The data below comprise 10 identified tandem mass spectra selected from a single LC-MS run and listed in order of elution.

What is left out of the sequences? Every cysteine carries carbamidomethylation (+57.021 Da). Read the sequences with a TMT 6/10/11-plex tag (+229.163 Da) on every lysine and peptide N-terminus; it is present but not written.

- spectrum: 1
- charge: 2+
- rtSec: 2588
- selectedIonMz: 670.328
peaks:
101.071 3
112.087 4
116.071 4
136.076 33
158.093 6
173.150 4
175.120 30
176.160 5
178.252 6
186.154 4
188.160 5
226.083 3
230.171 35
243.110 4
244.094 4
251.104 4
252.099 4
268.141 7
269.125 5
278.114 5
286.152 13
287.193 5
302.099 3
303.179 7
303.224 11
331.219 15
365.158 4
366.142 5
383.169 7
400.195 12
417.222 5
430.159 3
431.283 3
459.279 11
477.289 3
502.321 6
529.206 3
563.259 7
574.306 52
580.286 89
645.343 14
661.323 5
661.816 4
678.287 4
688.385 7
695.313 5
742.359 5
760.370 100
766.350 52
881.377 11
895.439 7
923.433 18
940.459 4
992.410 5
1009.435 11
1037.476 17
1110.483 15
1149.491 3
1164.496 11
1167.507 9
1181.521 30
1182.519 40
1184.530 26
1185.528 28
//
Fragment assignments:
mz,ion
175.12,y1
303.18,y2
417.22,y3
580.29,y4
695.31,y5
766.35,y6
881.38,y7
1009.44,y8
331.22,b1
459.28,b2
574.31,b3
645.34,b4
760.37,b5
923.43,b6
1037.48,b7
158.09,y1-NH3
286.15,y2-NH3
400.20,y3-NH3
563.26,y4-NH3
678.29,y5-NH3
992.41,y8-NH3
742.36,b5-H2O
303.22,a1
431.28,a2
895.44,a6
661.32,parent-H2O++
661.82,parent-NH3++
243.11,int. NQ
244.09,int. QD
278.11,int. YN
302.10,int. DAD
430.16,int. QDAD
101.07,imm. Q
112.09,imm. R-NH3
136.08,imm. Y
230.17,intact tag
Likeliest peptide: TQDADYNQR
Assignment confidence: secure
Modifications: only the fixed ones; Protein match: FMN-binding domain protein (Dhaf_3775, B8FRN1); Organism: Desulfitobacterium hafniense; Neutral mass: 1338.641 Da

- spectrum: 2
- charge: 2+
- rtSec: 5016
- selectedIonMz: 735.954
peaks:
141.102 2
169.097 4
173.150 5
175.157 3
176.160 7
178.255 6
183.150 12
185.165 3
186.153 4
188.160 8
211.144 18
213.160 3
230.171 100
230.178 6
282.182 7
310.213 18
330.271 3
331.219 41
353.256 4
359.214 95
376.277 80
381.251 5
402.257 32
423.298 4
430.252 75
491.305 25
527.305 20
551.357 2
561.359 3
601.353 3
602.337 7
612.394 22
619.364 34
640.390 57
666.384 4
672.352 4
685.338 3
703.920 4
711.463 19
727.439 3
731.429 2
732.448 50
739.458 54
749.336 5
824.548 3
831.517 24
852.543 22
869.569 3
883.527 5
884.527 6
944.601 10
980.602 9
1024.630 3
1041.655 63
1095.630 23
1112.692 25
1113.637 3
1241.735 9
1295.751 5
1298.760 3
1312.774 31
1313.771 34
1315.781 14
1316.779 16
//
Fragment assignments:
mz,ion
376.28,y1
491.31,y2
619.36,y3
732.45,y4
831.52,y5
944.60,y6
1041.66,y7
1112.69,y8
359.21,b1
430.25,b2
527.31,b3
640.39,b4
739.46,b5
852.54,b6
980.60,b7
1095.63,b8
601.35,y3-H2O
602.34,y3-NH3
1024.63,y7-NH3
331.22,a1
402.26,a2
612.39,a4
711.46,a5
824.55,a6
727.44,parent-NH3++
141.10,int. AP-CO
169.10,int. AP
183.15,int. PL-CO
185.17,int. LV-CO
211.14,int. PL
213.16,int. LV
282.18,int. APL
310.21,int. PLV
381.25,int. APLV
423.30,int. PLVL
551.36,int. PLVLQ
666.38,int. PLVLQD
230.17,intact tag
Likeliest peptide: EAPLVLQDK
Assignment confidence: secure
Modifications: only the fixed ones; Protein match: Protein-arginine kinase (mcsB, B8G1T2); Organism: Desulfitobacterium hafniense; Neutral mass: 1469.893 Da

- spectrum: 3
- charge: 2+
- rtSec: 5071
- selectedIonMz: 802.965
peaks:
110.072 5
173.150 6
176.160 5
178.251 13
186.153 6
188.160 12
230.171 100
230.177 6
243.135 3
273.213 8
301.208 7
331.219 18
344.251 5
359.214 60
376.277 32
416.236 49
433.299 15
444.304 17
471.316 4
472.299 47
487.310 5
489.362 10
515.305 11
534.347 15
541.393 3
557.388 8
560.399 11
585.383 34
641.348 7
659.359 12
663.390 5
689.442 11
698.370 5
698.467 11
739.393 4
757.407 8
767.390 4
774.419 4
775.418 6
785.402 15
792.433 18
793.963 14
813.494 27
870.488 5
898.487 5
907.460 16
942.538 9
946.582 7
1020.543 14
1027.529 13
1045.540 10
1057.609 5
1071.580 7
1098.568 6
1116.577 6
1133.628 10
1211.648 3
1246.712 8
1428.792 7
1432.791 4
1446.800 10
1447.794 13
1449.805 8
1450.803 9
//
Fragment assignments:
mz,ion
376.28,y1
433.30,y2
534.35,y3
663.39,y4
792.43,y5
907.46,y6
1020.54,y7
1133.63,y8
1246.71,y9
359.21,b1
472.30,b2
585.38,b3
698.47,b4
813.49,b5
942.54,b6
1071.58,b7
774.42,y5-H2O
1211.65,b9-H2O
331.22,a1
444.30,a2
557.39,a3
793.96,parent-H2O++
230.17,intact tag
Likeliest peptide: EILIDEETGK
Assignment confidence: secure
Modifications: only the fixed ones; Protein match: PRC-barrel domain-containing protein (Dhaf_3061, B8G023); Organism: Desulfitobacterium hafniense; Neutral mass: 1603.915 Da

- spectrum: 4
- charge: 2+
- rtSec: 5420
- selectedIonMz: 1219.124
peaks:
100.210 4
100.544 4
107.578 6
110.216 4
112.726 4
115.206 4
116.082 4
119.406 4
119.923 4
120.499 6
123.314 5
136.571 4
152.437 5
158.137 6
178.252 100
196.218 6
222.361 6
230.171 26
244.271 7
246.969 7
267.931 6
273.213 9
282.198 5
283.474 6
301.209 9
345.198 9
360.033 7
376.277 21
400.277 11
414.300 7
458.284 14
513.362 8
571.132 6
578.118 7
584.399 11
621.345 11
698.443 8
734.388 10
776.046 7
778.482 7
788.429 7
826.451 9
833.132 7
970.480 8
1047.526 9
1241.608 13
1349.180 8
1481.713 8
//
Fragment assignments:
mz,ion
376.28,y1
826.45,y5
734.39,y11++
345.20,b1
458.28,b2
621.35,b3
970.48,b6
1241.61,b8
230.17,intact tag
Likeliest peptide: DLYSFDRDEAGLAESYK
Assignment confidence: probable
Modifications: only the fixed ones; Protein match: Proline--tRNA ligase (proS, B8FR28); Organism: Desulfitobacterium hafniense; Neutral mass: 2436.233 Da

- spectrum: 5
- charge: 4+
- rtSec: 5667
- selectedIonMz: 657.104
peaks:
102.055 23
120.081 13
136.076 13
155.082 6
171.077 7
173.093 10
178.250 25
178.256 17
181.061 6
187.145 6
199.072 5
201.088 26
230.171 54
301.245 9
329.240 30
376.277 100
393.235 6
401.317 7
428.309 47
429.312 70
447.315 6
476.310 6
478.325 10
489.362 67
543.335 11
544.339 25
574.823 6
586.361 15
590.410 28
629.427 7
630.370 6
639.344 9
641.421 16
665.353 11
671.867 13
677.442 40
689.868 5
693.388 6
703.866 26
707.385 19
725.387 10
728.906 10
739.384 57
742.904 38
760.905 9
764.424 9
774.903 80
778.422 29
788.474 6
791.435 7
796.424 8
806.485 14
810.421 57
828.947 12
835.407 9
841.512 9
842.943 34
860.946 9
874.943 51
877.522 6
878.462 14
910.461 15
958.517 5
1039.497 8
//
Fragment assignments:
mz,ion
376.28,y1
489.36,y2
590.41,y3
677.44,y4
806.49,y5
877.52,y6
393.24,b1
574.82,b7++
639.34,b8++
703.87,b9++
739.38,b10++
774.90,b11++
810.42,b12++
874.94,b13++
910.46,b14++
788.47,y5-H2O
478.33,a2
173.09,int. EA-CO
201.09,int. EA
102.06,imm. E
136.08,imm. Y
230.17,intact tag
Likeliest peptide: YIM(+15.99)LRPEEEAAAEAESTLK
Assignment confidence: secure
Modifications: oxidation on M3; Protein match: Uncharacterized protein (Dhaf_0565, B8FUY6); Organism: Desulfitobacterium hafniense; Neutral mass: 2624.387 Da

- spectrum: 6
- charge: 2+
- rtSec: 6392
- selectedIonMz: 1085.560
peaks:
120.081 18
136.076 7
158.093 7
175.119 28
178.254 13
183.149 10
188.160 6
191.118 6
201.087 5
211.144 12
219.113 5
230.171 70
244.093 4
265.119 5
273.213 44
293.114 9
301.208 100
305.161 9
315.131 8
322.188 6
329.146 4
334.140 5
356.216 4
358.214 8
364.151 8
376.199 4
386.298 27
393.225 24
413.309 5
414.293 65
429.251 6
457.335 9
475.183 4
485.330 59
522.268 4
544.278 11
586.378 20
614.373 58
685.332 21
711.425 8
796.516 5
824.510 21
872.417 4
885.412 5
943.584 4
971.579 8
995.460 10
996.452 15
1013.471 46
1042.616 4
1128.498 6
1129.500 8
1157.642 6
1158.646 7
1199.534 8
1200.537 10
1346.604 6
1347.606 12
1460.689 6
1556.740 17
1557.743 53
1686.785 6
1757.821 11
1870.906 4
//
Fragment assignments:
mz,ion
175.12,y1
322.19,y2
393.23,y3
522.27,y4
685.33,y5
885.41,y7
1013.47,y8
1128.50,y9
1199.53,y10
1346.60,y11
1556.74,y13
301.21,b1
414.29,b2
485.33,b3
614.37,b4
711.43,b5
824.51,b6
971.58,b7
1042.62,b8
1157.64,b9
158.09,y1-NH3
305.16,y2-NH3
376.20,y3-NH3
995.46,y8-H2O
996.45,y8-NH3
273.21,a1
386.30,a2
457.34,a3
586.38,a4
796.52,a6
943.58,a7
183.15,int. PL-CO
191.12,int. FA-CO
201.09,int. AE
211.14,int. PL
219.11,int. FA
244.09,int. DQ
265.12,int. EY-CO
293.11,int. EY
315.13,int. ADQ
329.15,int. QAE
334.14,int. FAD
358.21,int. PLF
364.15,int. AEY
429.25,int. PLFA
544.28,int. PLFAD
120.08,imm. F
136.08,imm. Y
230.17,intact tag
1129.50,y9 isotope
1158.65,b9 isotope
1200.54,y10 isotope
Likeliest peptide: AIAEPLFADQAEYEAFR
Assignment confidence: secure
Modifications: only the fixed ones; Protein match: CoA-substrate-specific enzyme activase (Dhaf_2933, B8FYN3); Organism: Desulfitobacterium hafniense; Neutral mass: 2169.105 Da

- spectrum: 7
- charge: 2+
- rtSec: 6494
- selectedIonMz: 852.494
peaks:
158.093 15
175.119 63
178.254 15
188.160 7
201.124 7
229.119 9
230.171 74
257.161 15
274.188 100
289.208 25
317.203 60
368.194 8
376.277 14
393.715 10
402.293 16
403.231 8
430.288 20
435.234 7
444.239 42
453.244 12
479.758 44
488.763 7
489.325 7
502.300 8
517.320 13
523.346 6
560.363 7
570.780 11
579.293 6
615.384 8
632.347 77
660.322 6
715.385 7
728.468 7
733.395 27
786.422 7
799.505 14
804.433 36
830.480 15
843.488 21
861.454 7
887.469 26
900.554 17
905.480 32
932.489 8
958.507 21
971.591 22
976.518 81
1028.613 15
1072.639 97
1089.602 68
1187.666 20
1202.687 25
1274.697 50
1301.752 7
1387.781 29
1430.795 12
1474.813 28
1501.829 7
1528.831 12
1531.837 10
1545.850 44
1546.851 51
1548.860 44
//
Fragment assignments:
mz,ion
175.12,y1
274.19,y2
403.23,y3
502.30,y4
615.38,y5
728.47,y6
799.51,y7
900.55,y8
971.59,y9
1072.64,y10
1187.67,y11
1274.70,y12
1387.78,y13
317.20,b1
430.29,b2
517.32,b3
632.35,b4
733.40,b5
804.43,b6
905.48,b7
976.52,b8
1089.60,b9
1202.69,b10
1301.75,b11
1430.80,b12
158.09,y1-NH3
257.16,y2-NH3
715.39,b5-H2O
786.42,b6-H2O
887.47,b7-H2O
958.51,b8-H2O
289.21,a1
402.29,a2
489.33,a3
843.49,parent-H2O++
201.12,int. LS
229.12,int. VE
230.17,intact tag
Likeliest peptide: SLSDTATALLVEVR
Assignment confidence: secure
Modifications: only the fixed ones; Protein match: D-lactate dehydrogenase (cytochrome) (Dhaf_3228, B8G1J4); Organism: Desulfitobacterium hafniense; Neutral mass: 1702.973 Da

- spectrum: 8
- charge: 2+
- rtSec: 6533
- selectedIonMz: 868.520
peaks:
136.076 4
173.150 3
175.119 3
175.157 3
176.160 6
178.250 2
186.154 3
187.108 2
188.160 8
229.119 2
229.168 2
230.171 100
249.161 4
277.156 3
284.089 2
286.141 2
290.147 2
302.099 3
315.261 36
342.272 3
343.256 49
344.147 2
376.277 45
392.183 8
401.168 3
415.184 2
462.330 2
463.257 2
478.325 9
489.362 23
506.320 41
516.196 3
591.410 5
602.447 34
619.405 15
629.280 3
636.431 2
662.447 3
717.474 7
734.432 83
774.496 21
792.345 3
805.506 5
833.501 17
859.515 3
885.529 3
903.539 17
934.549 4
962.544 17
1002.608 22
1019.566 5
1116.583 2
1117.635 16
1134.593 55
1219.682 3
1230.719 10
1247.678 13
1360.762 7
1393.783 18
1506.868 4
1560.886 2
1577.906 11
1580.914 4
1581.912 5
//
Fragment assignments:
mz,ion
376.28,y1
489.36,y2
602.45,y3
717.47,y4
774.50,y5
903.54,y6
1002.61,y7
1117.64,y8
1230.72,y9
1393.78,y10
343.26,b1
506.32,b2
619.41,b3
734.43,b4
833.50,b5
962.54,b6
1019.57,b7
1134.59,b8
1247.68,b9
1360.76,b10
885.53,y6-H2O
1116.58,b8-H2O
315.26,a1
478.33,a2
591.41,a3
805.51,a5
934.55,a6
1219.68,a9
859.52,parent-H2O++
229.12,int. LD
249.16,int. YL-CO
277.16,int. YL
284.09,int. EGD-H2O
286.14,int. VEG
302.10,int. EGD
344.15,int. DVE
392.18,int. YLD
401.17,int. DVEG
415.18,int. EGDI
136.08,imm. Y
230.17,intact tag
Likeliest peptide: IYLDVEGDIIK
Assignment confidence: secure
Modifications: only the fixed ones; Protein match: FeS cluster assembly scaffold protein NifU (Dhaf_3580, B8FQR0); Organism: Desulfitobacterium hafniense; Neutral mass: 1735.025 Da

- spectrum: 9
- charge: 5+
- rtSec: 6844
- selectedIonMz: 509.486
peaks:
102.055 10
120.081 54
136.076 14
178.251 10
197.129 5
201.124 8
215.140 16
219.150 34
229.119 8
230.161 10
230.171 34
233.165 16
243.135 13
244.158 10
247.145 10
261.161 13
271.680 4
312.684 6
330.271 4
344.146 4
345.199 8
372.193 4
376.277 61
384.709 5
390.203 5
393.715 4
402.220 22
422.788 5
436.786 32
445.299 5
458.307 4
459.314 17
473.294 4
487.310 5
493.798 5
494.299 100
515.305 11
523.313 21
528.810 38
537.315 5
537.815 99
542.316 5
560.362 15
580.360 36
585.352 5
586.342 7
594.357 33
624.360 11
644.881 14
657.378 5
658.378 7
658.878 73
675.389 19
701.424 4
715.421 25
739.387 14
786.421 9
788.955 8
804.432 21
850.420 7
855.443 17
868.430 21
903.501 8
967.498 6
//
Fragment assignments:
mz,ion
376.28,y1
523.31,y2
624.36,y3
312.68,y3++
739.39,y4
868.43,y5
967.50,y6
345.20,b1
402.22,b2
515.31,b3
436.79,b4++
494.30,b5++
537.82,b6++
594.36,b7++
658.88,b8++
715.42,b9++
788.96,b10++
459.31,y2-CH4SO
560.36,y3-CH4SO
675.39,y4-CH4SO
804.43,y5-CH4SO
850.42,y5-H2O
903.50,y6-CH4SO
528.81,b6-H2O++
585.35,b7-H2O++
487.31,a3
201.12,int. SI
215.14,int. IE-CO
219.15,int. FV-CO
229.12,int. VE
233.17,int. LF-CO
243.14,int. IE
247.15,int. FV
261.16,int. LF
344.15,int. VED
372.19,int. ELF-H2O
390.20,int. ELF
445.30,int. KD-CO
473.29,int. KD
102.06,imm. E
120.08,imm. F
230.17,intact tag
Likeliest peptide: DGIKDSIELFVEDTM(+15.99)K
Assignment confidence: secure
Modifications: oxidation on M15; Protein match: Urocanate reductase (Dhaf_4309, B8FUP4); Organism: Desulfitobacterium hafniense; Neutral mass: 2542.394 Da

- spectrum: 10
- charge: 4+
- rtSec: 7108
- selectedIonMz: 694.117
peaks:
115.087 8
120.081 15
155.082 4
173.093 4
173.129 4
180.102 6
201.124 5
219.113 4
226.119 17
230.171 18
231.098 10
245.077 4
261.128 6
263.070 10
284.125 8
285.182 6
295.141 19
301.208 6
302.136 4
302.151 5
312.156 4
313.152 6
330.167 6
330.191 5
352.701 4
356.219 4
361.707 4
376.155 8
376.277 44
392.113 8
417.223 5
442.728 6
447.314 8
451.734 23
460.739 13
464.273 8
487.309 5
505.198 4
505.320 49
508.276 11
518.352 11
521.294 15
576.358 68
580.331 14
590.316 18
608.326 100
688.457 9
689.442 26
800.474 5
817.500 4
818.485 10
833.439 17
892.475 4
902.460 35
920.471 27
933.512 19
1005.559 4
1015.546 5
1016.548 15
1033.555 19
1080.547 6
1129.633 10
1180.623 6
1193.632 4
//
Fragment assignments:
mz,ion
376.28,y1
505.32,y2
576.36,y3
689.44,y4
818.49,y5
933.51,y6
1080.55,y7
1193.63,y8
301.21,b1
464.27,b2
521.29,b3
608.33,b4
833.44,b6
920.47,b7
1033.56,b8
1180.62,b9
487.31,y2-H2O
800.47,y5-H2O
1016.55,y7-CH4SO
1129.63,y8-CH4SO
590.32,b4-H2O
902.46,b7-H2O
1015.55,b8-H2O
580.33,a4
892.48,a7
1005.56,a8
155.08,int. AT-H2O
173.09,int. AT
173.13,int. SL-CO
201.12,int. SL
219.11,int. FA
226.12,int. PQ
231.10,int. TE
245.08,int. DE
261.13,int. LM(+15.99)
263.07,int. M(+15.99)D
284.13,int. ATE-H2O
295.14,int. SPQ-H2O
302.14,int. ATE
312.16,int. TEV-H2O
313.15,int. SPQ
330.17,int. TEV
376.16,int. LM(+15.99)D
392.11,int. M(+15.99)DE
505.20,int. LM(+15.99)DE
120.08,imm. F
230.17,intact tag
Likeliest peptide: AYGSPQSLFATEVLM(+15.99)DELAEK
Assignment confidence: secure
Modifications: oxidation on M15; Protein match: Aldehyde oxidase and xanthine dehydrogenase molybdopterin binding (Dhaf_3146, B8G1B6); Organism: Desulfitobacterium hafniense; Neutral mass: 2772.439 Da

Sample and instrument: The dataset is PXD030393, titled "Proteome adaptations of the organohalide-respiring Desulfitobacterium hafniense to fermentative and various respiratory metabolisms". Sample organism: Desulfitobacterium hafniense DCB-2. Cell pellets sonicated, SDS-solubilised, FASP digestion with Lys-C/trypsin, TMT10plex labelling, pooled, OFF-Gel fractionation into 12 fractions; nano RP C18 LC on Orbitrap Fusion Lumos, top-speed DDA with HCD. Recorded for this sample: strain: DCB-2; material: cells; extract: OFF-Gel peptide fraction; fraction: 01. Digestion enzyme: trypsin. Fragmentation by HCD; spectra measured on Orbitrap Fusion Lumos.